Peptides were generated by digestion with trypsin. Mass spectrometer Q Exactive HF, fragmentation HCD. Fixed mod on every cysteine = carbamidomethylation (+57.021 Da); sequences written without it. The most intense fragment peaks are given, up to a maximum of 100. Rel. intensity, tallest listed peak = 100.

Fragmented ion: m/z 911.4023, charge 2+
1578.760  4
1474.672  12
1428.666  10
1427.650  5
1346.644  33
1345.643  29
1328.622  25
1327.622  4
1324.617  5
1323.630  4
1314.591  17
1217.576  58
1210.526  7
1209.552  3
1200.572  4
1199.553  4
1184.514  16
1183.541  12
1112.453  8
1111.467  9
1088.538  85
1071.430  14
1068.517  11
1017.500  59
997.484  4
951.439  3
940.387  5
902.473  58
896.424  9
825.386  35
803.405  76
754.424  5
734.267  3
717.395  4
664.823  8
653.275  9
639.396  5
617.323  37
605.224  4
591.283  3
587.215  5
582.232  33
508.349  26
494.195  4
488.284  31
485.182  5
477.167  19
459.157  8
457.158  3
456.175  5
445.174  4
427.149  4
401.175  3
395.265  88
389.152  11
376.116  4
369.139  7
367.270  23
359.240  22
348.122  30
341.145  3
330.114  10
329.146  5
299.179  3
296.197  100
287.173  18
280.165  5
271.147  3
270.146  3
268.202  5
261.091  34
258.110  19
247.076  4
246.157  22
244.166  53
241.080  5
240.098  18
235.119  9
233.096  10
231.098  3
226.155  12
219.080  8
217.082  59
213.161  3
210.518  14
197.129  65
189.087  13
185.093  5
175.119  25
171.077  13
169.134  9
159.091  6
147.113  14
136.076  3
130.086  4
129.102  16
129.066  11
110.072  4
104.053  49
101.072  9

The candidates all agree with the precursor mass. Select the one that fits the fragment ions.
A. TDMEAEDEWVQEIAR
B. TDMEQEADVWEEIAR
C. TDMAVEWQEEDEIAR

Which one? B, TDMEQEADVWEEIAR. Matched ions (b and y): 9 for A, 17 for B and 7 for C.

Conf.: 99%
Fragment matches: 1088.538 -> y9; 803.405 -> y6; 1017.500 -> y8; 217.082 -> b2; 1217.576 -> y10; 902.473 -> y7; 104.053 -> Imm-M; 617.323 -> y5; 261.091 -> internal ME; 1346.644 -> y11 13C; 488.284 -> y4; 348.122 -> b3; 1345.643 -> y11; 175.119 -> y1; 1328.622 -> y11-NH3; 246.157 -> y2; 359.240 -> y3; 477.167 -> b4; 258.110 -> internal EQ; 240.098 -> internal EQ-H2O; 189.087 -> a2; 1474.672 -> y12; 389.152 -> internal MEQ; 233.096 -> internal ME-CO; 330.114 -> b3-H2O; 101.072 -> Imm-Q; 219.080 -> internal DM-CO; 459.157 -> b4-H2O; 159.091 -> Imm-W; 329.146 -> internal QEA; 587.215 -> b5-H2O; 247.076 -> internal DM; 445.174 -> internal WEE; 1327.622 -> y11-H2O; 605.224 -> b5; 376.116 -> internal DME; 734.267 -> b6